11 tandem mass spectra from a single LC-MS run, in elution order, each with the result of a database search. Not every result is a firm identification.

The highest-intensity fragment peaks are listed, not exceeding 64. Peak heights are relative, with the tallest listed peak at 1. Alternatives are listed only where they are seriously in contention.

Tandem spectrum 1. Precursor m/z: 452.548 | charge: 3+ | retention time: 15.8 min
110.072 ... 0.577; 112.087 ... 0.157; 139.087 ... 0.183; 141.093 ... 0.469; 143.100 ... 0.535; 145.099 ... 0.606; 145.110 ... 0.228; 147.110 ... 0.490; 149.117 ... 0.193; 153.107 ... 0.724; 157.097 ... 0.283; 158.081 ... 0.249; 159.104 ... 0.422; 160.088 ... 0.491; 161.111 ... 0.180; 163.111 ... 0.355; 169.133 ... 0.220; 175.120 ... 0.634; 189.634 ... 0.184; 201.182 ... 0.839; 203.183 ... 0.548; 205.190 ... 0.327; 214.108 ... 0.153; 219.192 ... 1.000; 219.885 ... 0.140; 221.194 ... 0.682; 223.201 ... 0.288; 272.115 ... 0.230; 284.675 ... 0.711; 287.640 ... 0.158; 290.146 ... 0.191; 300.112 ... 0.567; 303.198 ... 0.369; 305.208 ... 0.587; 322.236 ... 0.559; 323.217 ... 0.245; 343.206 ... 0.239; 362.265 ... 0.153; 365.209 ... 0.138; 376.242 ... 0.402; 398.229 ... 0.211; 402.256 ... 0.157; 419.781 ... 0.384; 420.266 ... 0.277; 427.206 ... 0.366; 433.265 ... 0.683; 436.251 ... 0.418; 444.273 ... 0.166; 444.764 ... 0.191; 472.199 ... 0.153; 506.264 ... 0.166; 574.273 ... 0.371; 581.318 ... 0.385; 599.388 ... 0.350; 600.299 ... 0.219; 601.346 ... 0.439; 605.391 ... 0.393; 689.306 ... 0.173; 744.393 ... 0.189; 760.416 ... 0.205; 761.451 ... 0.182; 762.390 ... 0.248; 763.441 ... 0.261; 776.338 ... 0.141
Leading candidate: [+304.2054]-AGM[+15.9949]SDFHDR
Certainty: 99%
Lower-ranked matches: none in contention
Annotation:
imm H 110.072
imm R-17 112.087
y1 175.120
y3^2+ 214.108
y4^2+ 287.640
y2 290.146
b1 376.242
y3 427.206
b2 433.265
y4 574.273
y5 689.306
y6 776.338

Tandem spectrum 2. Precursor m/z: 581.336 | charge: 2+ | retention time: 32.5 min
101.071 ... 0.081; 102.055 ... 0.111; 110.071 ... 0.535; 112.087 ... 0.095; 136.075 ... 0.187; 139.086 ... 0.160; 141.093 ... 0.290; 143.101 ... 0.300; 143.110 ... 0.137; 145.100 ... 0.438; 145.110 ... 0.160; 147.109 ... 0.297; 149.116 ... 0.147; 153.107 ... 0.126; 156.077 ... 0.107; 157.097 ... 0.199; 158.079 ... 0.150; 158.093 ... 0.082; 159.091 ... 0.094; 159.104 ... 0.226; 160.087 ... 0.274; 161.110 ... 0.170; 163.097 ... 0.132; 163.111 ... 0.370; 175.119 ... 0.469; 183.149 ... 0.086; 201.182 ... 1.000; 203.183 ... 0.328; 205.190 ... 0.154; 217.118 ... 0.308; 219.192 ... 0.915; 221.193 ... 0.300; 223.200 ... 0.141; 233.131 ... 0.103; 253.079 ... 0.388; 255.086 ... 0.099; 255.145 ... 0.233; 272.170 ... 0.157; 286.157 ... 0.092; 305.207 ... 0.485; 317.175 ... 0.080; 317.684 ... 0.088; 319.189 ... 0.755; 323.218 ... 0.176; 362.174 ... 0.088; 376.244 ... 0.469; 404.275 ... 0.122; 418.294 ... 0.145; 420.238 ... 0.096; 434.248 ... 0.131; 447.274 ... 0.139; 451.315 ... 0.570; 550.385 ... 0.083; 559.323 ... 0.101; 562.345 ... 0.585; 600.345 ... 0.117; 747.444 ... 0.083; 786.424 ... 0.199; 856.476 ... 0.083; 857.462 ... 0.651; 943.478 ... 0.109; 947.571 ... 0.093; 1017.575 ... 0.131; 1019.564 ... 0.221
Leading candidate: [+304.2054]-AWINTPR
Certainty: 70%
Lower-ranked matches: none in contention
Annotation:
imm R-17 112.087
y1-17 158.093
imm W 159.091
y1 175.119
y2-17 255.145
y2 272.170
y5 600.345
y6 786.424

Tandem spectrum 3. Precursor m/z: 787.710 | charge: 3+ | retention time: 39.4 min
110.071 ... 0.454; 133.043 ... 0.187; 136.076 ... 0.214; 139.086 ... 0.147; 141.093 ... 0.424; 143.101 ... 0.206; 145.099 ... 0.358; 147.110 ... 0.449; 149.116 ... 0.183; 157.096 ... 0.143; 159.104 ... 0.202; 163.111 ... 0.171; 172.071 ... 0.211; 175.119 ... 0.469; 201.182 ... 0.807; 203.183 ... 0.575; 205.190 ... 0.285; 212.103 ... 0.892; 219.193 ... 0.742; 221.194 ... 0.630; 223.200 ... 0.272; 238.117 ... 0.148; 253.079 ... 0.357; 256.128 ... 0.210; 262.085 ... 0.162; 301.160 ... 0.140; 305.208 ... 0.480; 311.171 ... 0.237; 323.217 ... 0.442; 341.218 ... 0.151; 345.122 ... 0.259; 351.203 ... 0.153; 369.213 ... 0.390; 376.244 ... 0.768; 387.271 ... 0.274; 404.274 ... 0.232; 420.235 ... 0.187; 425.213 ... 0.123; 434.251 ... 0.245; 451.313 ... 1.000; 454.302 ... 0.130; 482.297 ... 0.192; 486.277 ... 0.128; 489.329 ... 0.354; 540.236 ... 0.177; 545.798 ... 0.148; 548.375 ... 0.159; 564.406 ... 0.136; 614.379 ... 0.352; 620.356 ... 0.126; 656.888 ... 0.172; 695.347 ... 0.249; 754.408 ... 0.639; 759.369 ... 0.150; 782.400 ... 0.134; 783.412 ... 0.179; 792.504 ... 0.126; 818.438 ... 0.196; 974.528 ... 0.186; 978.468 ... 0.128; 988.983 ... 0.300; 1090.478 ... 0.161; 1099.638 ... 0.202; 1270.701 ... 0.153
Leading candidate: C[+57.0215]TTPGTLIPNVNDC[+57.0215]GM[+15.9949]YK[+304.2054]
Certainty: 85%
Lower-ranked matches: none in contention
Annotation:
a1 133.043
imm Y 136.076
b2 262.085
b3-18 345.122
y1 451.313
y2 614.379
y4 818.438
y5 978.468

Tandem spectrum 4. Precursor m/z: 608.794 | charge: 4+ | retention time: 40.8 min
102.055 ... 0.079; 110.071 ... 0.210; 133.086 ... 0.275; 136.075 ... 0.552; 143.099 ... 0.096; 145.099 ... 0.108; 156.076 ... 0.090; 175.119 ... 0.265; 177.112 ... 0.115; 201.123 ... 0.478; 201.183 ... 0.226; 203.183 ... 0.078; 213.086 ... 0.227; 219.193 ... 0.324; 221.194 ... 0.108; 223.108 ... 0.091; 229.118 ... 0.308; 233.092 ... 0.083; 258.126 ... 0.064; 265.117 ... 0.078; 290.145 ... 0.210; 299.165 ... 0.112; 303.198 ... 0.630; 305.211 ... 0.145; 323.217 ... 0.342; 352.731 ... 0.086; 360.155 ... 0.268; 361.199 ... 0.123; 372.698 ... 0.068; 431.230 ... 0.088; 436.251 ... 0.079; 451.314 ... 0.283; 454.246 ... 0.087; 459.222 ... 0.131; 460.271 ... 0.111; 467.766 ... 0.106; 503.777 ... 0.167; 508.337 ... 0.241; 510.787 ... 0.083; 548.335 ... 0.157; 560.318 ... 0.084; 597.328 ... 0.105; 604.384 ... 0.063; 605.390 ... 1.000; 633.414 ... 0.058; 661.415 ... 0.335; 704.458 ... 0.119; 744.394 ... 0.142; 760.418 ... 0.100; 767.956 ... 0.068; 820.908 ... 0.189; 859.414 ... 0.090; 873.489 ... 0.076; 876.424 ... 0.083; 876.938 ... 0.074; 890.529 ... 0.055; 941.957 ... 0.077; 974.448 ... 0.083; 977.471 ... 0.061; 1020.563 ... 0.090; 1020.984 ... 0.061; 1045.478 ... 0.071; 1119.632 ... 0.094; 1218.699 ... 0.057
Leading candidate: [+304.2054]-VEYSANQGSFADDFHVWR
Certainty: 90%
Lower-ranked matches: none in contention
Annotation:
imm E 102.055
imm H 110.071
imm Y 136.075
y1 175.119
y4^2+ 299.165
tag ion 305.211
y2 361.199
y5^2+ 372.698
y3 460.271
y4 597.328
y5 744.394
y6 859.414
y7 974.448
y8 1045.478

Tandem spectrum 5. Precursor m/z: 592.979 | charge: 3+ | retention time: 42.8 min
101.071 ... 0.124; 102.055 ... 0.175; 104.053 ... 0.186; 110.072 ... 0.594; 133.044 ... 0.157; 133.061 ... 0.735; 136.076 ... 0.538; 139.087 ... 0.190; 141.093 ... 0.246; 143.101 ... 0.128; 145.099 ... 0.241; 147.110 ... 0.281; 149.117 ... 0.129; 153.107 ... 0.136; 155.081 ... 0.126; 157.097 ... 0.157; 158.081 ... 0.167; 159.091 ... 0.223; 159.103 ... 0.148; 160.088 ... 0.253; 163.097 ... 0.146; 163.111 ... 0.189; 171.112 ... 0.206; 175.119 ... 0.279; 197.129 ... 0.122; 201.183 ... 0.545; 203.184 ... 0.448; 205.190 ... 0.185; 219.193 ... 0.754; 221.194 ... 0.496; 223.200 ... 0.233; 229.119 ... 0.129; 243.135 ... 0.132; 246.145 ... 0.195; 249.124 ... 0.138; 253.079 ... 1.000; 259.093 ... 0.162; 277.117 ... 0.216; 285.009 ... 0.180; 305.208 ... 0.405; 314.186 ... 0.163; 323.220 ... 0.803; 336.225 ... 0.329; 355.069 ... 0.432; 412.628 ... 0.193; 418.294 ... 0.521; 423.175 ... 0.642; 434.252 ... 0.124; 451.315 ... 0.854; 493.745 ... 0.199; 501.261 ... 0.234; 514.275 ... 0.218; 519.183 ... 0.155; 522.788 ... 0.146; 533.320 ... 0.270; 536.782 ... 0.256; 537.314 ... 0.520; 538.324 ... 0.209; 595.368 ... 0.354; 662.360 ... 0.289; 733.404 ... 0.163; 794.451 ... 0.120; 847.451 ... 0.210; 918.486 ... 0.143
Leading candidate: [+304.2054]-LDEAGGATAAQIEIN
Certainty: 85%
Lower-ranked matches: none in contention
Annotation:
imm Q 101.071
imm E 102.055
y1 133.061
y2-17 229.119
y2 246.145
b1 418.294
b2 533.320
b3 662.360
b4 733.404
b6 847.451
b7 918.486

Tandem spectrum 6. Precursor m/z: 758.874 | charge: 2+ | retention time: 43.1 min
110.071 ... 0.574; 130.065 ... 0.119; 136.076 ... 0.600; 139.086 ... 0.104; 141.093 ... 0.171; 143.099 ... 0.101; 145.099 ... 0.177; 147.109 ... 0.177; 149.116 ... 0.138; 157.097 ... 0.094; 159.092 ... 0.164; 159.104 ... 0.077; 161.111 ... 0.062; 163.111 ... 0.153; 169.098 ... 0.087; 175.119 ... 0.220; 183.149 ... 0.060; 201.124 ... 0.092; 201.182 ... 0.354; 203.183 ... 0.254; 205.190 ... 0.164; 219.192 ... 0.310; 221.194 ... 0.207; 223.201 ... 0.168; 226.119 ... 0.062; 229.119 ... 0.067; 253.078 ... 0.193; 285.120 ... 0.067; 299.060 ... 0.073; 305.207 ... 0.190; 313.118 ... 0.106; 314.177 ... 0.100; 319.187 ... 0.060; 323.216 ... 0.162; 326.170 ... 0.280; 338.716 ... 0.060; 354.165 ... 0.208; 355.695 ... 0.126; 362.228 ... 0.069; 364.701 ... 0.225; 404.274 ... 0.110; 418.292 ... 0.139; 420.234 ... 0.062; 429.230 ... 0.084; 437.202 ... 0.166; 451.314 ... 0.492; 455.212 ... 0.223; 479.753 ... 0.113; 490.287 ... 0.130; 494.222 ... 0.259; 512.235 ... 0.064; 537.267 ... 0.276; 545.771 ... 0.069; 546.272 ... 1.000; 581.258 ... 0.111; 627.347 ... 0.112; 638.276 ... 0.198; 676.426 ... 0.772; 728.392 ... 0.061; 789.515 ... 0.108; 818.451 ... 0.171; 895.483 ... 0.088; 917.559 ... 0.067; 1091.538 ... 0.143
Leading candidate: [+304.2054]-GQHTFTDLYM
Certainty: 99%
Lower-ranked matches: none in contention
Annotation:
imm H 110.071
imm Y 136.076
tag ion 305.207
y2 313.118
b1 362.228
b5-18^2+ 429.230
b6-18^2+ 479.753
b2 490.287
b7-18^2+ 537.267
b7^2+ 546.272
b3 627.347
b4 728.392
b7 1091.538

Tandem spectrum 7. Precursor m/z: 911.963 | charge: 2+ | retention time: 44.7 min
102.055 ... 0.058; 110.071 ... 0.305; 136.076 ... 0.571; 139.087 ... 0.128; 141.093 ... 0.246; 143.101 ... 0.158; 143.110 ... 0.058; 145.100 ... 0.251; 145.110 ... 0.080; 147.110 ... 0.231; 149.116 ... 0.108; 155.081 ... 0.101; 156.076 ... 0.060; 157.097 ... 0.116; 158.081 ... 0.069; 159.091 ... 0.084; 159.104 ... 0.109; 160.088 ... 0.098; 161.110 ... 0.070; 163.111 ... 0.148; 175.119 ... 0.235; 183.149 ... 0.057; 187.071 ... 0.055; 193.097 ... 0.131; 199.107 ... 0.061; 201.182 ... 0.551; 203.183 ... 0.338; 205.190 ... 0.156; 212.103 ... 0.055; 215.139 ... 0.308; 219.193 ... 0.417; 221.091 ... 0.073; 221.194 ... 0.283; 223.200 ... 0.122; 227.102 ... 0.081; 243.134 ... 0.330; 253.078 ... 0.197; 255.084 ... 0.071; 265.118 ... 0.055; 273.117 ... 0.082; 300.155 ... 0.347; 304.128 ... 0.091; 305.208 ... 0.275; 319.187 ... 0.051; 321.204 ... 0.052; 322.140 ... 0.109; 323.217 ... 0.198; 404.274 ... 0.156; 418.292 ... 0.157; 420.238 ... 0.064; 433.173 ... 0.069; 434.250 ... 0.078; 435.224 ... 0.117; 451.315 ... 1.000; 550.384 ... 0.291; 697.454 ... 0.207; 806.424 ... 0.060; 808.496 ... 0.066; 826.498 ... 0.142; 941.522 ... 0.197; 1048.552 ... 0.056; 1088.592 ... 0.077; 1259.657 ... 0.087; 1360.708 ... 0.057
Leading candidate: LEGYTGNFDEFVK[+304.2054]
Certainty: 99%
Lower-ranked matches: none in contention
Annotation:
imm E 102.055
imm Y 136.076
a2 215.139
b2 243.134
internal TGN 273.117
b3 300.155
internal GYT-18 304.128
internal GYT 322.140
y1 451.315
y2 550.384
y3 697.454
y4 826.498
y5 941.522
y6 1088.592
y8 1259.657
y9 1360.708

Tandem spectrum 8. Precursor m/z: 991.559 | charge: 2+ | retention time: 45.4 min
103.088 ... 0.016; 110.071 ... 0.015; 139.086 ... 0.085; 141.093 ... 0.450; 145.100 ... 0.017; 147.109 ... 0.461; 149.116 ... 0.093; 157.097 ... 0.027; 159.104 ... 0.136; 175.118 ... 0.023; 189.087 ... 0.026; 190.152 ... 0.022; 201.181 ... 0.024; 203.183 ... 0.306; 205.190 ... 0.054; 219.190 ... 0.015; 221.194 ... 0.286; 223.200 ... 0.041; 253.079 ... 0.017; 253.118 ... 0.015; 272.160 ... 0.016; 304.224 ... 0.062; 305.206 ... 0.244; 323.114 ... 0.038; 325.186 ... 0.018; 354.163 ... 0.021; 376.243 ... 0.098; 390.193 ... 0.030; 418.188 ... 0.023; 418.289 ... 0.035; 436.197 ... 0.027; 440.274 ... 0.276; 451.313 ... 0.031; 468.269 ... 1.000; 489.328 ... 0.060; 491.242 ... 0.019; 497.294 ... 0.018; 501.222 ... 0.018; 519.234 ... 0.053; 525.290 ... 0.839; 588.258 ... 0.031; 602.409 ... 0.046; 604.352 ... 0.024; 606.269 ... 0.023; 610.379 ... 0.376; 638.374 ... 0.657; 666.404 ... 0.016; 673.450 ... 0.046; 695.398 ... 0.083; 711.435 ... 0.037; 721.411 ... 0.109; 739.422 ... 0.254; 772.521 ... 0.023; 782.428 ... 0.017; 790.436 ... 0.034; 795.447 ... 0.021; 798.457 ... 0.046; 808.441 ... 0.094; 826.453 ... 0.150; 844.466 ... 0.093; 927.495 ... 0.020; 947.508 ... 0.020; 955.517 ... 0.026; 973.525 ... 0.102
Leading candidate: [+304.2054]-AILAVGGWN[+0.9840]EGSAK[+304.2054]
Certainty: 40%
Lower-ranked matches: [+304.2054]-AILAVGGWNEGSAK[+304.2054] isolated at M+1 (confidence 5%)
Annotation (top candidate):
b1 376.243
y1 451.313
b2 489.328
b3 602.409
y4 666.404
b4 673.450
b5 772.521
y5 795.447

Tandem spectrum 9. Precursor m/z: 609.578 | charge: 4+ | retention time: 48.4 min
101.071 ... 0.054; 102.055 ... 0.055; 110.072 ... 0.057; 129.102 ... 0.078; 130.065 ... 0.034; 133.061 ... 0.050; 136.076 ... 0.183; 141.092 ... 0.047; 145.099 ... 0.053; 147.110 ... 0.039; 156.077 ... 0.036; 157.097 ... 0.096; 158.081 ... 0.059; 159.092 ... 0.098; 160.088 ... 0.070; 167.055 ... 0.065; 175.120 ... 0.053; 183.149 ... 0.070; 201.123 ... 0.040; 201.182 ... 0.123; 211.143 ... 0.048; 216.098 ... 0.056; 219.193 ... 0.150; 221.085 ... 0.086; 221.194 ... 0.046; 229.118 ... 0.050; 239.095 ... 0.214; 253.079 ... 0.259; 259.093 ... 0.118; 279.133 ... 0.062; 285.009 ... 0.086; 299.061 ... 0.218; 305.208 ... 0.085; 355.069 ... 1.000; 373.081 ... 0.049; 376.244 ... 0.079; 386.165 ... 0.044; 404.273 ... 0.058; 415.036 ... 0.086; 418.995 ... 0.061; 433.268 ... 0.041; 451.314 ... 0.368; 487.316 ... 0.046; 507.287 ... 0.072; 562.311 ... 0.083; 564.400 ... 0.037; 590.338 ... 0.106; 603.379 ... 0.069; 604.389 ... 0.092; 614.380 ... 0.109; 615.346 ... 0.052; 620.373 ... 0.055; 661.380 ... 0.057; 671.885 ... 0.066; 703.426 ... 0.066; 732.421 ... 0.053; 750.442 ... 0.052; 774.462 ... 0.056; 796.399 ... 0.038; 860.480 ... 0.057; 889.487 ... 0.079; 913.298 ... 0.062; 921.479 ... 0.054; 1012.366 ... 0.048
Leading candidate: [+304.2054]-QEVAQLSQFDEELYK[+304.2054]
Certainty: 99%
Lower-ranked matches: none in contention
Annotation:
imm Q 101.071
imm E 102.055
imm Y 136.076
b1 433.268
y1 451.314
b2 562.311
y2 614.380
b3 661.380
b4 732.421
b5 860.480

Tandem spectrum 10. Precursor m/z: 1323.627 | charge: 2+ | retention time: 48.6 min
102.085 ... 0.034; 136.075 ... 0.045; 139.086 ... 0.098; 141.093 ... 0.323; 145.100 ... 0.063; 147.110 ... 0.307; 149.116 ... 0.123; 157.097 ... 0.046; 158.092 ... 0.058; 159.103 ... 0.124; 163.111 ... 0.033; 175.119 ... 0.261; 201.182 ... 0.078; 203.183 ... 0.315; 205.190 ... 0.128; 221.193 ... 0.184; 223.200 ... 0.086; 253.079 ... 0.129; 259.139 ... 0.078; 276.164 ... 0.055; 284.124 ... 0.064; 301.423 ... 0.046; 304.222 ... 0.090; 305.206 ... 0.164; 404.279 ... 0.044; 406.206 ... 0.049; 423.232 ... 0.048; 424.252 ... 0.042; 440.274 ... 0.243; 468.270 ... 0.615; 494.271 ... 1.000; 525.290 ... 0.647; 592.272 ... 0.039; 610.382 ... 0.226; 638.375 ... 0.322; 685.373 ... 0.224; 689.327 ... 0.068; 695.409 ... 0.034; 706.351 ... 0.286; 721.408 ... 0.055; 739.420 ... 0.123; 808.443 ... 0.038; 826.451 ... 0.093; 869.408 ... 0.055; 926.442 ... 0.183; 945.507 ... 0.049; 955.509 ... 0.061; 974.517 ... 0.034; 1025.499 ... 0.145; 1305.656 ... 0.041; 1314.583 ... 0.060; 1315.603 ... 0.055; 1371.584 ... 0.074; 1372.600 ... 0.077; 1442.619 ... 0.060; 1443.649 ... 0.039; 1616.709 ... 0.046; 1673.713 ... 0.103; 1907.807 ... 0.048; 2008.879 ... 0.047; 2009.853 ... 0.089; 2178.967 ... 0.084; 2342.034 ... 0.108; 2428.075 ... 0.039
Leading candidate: [+304.2054]-YGITSFGSSAGC[+57.0215]EVGYPDAFTR
Certainty: 99%
Lower-ranked matches: none in contention
Annotation:
imm Y 136.075
internal VG 157.097
y1-17 158.092
y1 175.119
y2-17 259.139
y2 276.164
internal PDA 284.124
y3-17 406.206
y3 423.232
a1 440.274
b1 468.270
y4 494.271
b2 525.290
y5-17 592.272
a3 610.382
b3 638.375
y6-17 689.327
y6 706.351
b4-18 721.408
b4 739.420
b5-18 808.443
b5 826.451
y7 869.408
y8 926.442
b6-18 955.509
y9 1025.499
y11 1314.583
y12 1371.584
y12 13C 1372.600
y13 1442.619
y15 1616.709
y16 1673.713
y18 1907.807
y19 2008.879
y21 2178.967

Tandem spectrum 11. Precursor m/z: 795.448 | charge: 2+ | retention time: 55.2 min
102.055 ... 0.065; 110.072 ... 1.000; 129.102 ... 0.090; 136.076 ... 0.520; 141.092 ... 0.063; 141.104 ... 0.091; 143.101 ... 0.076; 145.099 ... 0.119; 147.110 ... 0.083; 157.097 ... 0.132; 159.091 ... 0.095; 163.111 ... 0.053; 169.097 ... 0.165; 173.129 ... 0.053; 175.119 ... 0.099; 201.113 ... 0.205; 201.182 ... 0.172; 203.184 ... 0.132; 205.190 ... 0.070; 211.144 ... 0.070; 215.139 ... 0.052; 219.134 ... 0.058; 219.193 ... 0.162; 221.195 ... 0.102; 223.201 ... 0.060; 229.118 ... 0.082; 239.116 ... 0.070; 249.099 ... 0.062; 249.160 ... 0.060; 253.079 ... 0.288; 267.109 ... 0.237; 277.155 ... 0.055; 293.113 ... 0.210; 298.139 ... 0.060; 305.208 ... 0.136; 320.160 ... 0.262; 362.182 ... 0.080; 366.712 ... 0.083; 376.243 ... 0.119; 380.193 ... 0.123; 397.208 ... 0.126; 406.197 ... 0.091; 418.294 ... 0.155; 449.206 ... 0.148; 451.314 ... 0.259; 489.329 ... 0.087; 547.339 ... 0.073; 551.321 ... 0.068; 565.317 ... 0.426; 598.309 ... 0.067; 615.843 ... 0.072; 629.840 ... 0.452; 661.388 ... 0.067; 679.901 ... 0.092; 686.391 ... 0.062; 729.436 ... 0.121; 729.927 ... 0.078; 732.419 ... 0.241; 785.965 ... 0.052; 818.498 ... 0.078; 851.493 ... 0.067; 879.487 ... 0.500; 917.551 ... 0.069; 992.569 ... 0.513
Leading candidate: [+304.2054]-LENAFIHEISI
Certainty: 99%
Lower-ranked matches: none in contention
Annotation:
imm E 102.055
imm H 110.072
y2 219.134
internal IHE-18 362.182
internal IHE 380.193
b1 418.294
b2 547.339
b7^2+ 565.317
b8^2+ 629.840
b3 661.388
b9^2+ 686.391
b4 732.419
a5 851.493
b5 879.487
b6 992.569

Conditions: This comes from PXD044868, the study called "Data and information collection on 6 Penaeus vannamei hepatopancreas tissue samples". Organism: Penaeus vannamei. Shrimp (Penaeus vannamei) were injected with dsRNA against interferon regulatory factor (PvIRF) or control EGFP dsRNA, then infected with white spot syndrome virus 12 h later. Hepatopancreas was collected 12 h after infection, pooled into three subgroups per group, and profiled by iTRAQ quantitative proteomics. The sample: material: hepatopancreas; treatment: white spot syndrome virus infection; time: 12 h post infection. Protein cleavage by trypsin. Instrument of acquisition: Q Exactive HF.